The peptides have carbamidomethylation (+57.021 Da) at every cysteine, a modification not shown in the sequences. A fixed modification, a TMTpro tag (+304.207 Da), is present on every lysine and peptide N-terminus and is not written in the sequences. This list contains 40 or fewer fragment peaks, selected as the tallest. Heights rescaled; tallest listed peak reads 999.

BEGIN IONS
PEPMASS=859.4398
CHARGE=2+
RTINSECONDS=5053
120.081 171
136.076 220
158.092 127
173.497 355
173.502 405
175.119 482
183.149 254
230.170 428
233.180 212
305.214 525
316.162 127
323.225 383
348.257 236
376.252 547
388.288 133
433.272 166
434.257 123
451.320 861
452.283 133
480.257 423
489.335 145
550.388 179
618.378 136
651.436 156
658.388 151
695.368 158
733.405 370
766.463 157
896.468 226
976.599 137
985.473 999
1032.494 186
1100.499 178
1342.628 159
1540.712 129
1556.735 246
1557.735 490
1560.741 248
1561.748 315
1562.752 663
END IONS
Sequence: AIEDYVNEFSAR (firm, 99%)
Modified residues: only the fixed ones; Error: +0.4 ppm; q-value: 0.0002; Protein match: Complement component C9 (C9, Q62930); Neutral mass: 1716.865 Da; Order not fixed by the main ion series: V6-E8, F9-A11
Assigned peaks: y1 +R (175.119) | y4 +FSA (480.257) | y8 (985.473) | y9 +D (1100.499) | y11 +IE (1342.628) | b1 +A (376.252) | b2 +I (489.335) | b3 +E (618.378) | b4 +D (733.405) | b5 +Y (896.468) | y1-NH3 (158.092) | y3-NH3 (316.162) | a1 (348.257) | Imm-F (120.081) | Imm-Y (136.076) | whole tag (305.214)

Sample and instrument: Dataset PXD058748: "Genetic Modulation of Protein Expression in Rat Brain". Biological source: Rattus norvegicus. Protease used: trypsin. Peptides were fragmented with HCD and the spectra were recorded on Orbitrap Fusion.